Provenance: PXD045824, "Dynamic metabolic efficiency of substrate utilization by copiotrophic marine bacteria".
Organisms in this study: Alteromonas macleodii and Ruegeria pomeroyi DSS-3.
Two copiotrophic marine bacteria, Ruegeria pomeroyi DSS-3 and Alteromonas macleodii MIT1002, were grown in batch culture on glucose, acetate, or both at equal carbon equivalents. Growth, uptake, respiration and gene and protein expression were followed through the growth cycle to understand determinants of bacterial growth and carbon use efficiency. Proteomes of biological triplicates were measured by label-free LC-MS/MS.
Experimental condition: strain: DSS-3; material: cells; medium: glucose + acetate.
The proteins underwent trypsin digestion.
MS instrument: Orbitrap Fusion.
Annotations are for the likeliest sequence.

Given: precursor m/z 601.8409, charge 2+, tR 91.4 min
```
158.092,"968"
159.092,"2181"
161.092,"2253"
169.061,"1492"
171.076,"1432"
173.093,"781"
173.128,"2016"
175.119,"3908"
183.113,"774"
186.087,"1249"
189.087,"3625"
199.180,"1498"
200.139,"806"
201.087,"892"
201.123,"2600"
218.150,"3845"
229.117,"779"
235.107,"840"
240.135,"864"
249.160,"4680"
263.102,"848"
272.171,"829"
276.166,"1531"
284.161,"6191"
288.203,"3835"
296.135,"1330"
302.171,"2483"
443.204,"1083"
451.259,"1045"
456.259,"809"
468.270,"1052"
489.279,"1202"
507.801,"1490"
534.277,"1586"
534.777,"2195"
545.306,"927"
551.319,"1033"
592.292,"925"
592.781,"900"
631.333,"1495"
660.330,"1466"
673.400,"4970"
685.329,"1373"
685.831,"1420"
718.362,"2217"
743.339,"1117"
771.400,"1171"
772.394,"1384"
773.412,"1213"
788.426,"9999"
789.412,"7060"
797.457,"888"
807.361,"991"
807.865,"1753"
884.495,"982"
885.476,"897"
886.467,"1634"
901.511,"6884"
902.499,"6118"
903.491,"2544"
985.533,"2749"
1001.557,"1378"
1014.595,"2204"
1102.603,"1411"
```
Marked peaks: a2 = 161.092 | b2-18 = 171.076 | b2 = 189.087 | y2-18 = 200.139 | y2-17 = 201.123 | y2 = 218.150 | int LD = 229.117 | b3-18 = 284.161 | b3 = 302.171 | y8^2 = 451.259 | int DAIR = 456.259 | y4 = 489.279 | y9^2 = 507.801 | y10^2 = 551.319 | y6 = 673.400 | y7-17 = 771.400 | y7 = 788.426 | y8 = 901.511 | b9 = 985.533 | y9 = 1014.595
Call: TSLLDAIRDAK
Est. probability: 0.99
PTMs: none
Chemical formula: C51H91N15O18
Share of listed intensity explained: 43%
Protein's organism: Ruegeria pomeroyi
Residues whose order the peaks leave open: A6-I7, R8-D9, A10-K11